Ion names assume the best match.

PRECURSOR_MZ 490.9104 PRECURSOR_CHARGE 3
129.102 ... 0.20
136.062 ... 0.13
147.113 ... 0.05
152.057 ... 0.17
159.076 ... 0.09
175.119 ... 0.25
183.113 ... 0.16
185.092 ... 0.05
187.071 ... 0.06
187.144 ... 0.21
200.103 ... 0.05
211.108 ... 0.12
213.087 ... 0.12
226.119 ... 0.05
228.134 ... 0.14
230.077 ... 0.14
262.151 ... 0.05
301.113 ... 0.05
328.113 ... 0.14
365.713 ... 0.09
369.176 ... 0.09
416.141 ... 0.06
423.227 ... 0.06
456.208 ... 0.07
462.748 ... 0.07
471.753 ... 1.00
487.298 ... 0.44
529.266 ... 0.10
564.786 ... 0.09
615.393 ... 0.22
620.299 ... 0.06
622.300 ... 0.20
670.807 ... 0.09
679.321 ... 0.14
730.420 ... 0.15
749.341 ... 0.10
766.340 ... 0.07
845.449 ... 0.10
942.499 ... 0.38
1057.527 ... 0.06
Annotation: 175.12 y1 | 487.30 y4 | 615.39 y5 | 730.42 y6 | 365.71 y6^2 | 845.45 y7 | 423.23 y7^2 | 942.50 y8 | 471.75 y8^2 | 1057.53 y9 | 529.27 y9^2 | 564.79 y10^2 | 622.30 y11^2 | 679.32 y12^2 | 228.13 b2 | 462.75 y8-18^2 | 670.81 y12-17^2 | 211.11 b2-17 | 159.08 int DA-28 | 185.09 int PS | 187.07 int DA | 213.09 int DP | 230.08 int ND | 301.11 int NDA | 328.11 int DPD | 416.14 int NDAD | 456.21 int PDDK
Peptide: LNDADPDDKPSKR - very high, 99%
Modifications: none
Elemental formula: C60H99N19O24
Bond coverage: 10 of 12
Observed mass: 1469.709 Da
Stretches of unproven order: P10-K12

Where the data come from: Recorded for this sample: organism: Arabidopsis thaliana; strain: Col-0; material: purified chloroplasts from rosette leaves; time: about 9 weeks after sowing; medium: potting mix, short day (10 h light); extract: PreOmics iST lysis, S-trap tryptic digest. Cleavage enzyme: trypsin. The mass spectrometer used was Q Exactive HF, with HCD as the fragmentation method.